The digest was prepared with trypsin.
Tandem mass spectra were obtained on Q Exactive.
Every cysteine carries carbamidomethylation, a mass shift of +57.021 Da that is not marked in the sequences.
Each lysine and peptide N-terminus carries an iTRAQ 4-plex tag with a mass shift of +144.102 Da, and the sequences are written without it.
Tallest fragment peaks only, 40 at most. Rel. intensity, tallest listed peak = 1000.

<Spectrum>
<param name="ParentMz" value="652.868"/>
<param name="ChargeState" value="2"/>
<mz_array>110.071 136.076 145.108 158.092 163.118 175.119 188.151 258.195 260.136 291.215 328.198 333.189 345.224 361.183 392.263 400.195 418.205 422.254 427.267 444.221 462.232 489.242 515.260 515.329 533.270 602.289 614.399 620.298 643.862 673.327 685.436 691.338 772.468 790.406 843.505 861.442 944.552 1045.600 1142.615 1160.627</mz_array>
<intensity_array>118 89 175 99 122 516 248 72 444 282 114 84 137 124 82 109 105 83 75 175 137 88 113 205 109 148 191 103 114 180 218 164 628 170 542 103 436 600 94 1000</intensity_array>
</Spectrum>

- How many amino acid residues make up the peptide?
  12 residues in total.

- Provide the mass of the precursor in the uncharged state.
  The value is 1303.721 Da, the product of (m/z − 1.00728) and 2.

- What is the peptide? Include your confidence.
  DTTASAVAVGLR
Probability: 0.99
Other candidates: none close

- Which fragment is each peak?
  175.12 y1, 345.22 y3, 515.33 y5, 614.40 y6, 685.44 y7, 772.47 y8, 843.51 y9, 422.25 y9^2+, 944.55 y10, 1045.60 y11, 260.14 b1, 361.18 b2, 462.23 b3, 533.27 b4, 620.30 b5, 691.34 b6, 790.41 b7, 861.44 b8, 158.09 y1-NH3, 328.20 y3-NH3, 427.27 y4-NH3, 444.22 b3-H2O, 515.26 b4-H2O, 602.29 b5-H2O, 673.33 b6-H2O, 333.19 a2, 643.86 prec-H2O^2+, 145.11 intact tag

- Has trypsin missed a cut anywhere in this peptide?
  Missed cleavages: none.

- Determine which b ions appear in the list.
  b1, b2, b3, b4, b5, b6, b7 and b8.